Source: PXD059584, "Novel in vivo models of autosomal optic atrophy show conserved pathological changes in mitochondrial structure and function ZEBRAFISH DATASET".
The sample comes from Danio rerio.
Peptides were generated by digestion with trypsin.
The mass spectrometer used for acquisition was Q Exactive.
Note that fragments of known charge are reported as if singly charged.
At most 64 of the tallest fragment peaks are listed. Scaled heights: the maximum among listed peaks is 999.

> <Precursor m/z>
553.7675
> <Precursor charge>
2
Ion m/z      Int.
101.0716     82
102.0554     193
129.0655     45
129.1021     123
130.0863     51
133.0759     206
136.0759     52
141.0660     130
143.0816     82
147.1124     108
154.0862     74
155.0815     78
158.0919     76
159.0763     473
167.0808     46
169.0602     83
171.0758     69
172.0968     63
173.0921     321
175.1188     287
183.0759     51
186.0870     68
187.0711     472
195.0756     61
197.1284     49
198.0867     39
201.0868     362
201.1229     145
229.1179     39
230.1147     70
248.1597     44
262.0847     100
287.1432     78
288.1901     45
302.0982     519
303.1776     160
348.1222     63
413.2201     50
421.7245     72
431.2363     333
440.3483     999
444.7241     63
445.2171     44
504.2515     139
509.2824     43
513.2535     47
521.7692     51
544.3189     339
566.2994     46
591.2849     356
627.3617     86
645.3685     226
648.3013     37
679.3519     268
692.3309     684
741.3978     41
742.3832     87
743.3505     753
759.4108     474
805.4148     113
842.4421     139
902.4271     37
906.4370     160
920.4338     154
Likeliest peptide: AEM[Oxidation]NTLQQR
Probability: 99%
Bond coverage: 7 of 8; Source protein: Structural maintenance of chromosomes protein (smc1al, Q6DRM9); Species: Danio rerio
Peaks accounted for: 101.0716 = imm(Q) | 102.0554 = imm(E) | 158.0919 = y1-NH3 | 173.0921 = a2 | 175.1188 = y1 | 183.0759 = b2-H2O | 201.0868 = b2 | 303.1776 = y2 | 348.1222 = b3 | 431.2363 = y3 | 444.7241 = y7-H2O++ | 445.2171 = y7-NH3++ | 521.7692 = precursor-CH4SO++ | 544.3189 = y4 | 627.3617 = y5-H2O | 645.3685 = y5 | 741.3978 = y6-H2O | 742.3832 = y6-NH3 | 759.4108 = y6 | 842.4421 = y7-CH4SO | 906.4370 = y7